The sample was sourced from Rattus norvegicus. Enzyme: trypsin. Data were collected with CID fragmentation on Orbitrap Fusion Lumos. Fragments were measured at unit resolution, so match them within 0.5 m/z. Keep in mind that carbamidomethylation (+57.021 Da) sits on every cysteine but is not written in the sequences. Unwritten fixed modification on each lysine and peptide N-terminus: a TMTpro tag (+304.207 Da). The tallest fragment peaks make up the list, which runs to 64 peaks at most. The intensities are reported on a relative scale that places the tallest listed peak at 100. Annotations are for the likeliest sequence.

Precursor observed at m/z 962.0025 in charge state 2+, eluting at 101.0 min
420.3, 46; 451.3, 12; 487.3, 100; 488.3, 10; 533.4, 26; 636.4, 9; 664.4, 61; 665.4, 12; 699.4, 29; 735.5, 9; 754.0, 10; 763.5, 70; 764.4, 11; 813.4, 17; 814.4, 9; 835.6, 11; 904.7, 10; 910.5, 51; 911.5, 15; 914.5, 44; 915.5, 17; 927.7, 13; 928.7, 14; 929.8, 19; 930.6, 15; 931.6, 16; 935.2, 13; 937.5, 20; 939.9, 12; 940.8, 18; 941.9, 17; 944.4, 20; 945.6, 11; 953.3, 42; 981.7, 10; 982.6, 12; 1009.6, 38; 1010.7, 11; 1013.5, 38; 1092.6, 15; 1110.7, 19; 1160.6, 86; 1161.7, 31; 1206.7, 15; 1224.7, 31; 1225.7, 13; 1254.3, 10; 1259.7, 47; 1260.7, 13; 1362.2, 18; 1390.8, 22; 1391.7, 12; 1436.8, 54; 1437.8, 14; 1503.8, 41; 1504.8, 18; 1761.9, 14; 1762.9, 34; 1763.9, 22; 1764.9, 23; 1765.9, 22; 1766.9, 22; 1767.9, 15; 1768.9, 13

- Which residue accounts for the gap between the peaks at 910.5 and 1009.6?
  Between the peaks lies a gap of 99.1, matching valine (V), for which the residue mass is 99.1.

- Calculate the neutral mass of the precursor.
  The m/z less the proton mass (1.00728), all multiplied by 2, is 1921.990 Da.

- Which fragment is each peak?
  y5: 487.3
y7: 699.4
y8: 813.4
y9: 914.5
y10: 1013.5
y11: 1160.6
y12: 1259.7
y13: 1390.8
y14: 1503.8
b1: 420.3
b2: 533.4
b3: 664.4
b4: 763.5
b5: 910.5
b6: 1009.6
b7: 1110.7
b8: 1224.7
b10: 1436.8
b7-H2O: 1092.6
b8-H2O: 1206.7
a3: 636.4
a4: 735.5
a6: 981.7
parent-H2O²⁺: 953.3
y5+i: 488.3
b3+i: 665.4
b4+i: 764.4
y8+i: 814.4
b5+i: 911.5
y9+i: 915.5
b6+i: 1010.7
y11+i: 1161.7
b8+i: 1225.7
y12+i: 1260.7
y13+i: 1391.7
b10+i: 1437.8
y14+i: 1504.8

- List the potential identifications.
  DLMVFVTNPDGSPAR
Conf.: confident
Could also be: none in contention

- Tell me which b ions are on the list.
  b1, b2, b3, b4, b5, b6, b7, b8 and b10.

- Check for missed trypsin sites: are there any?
  None.

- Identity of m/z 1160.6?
  The peak at m/z 1160.6 is assigned to y11, which represents the last 11 residues (FVTNPDGSPAR), charge 1+.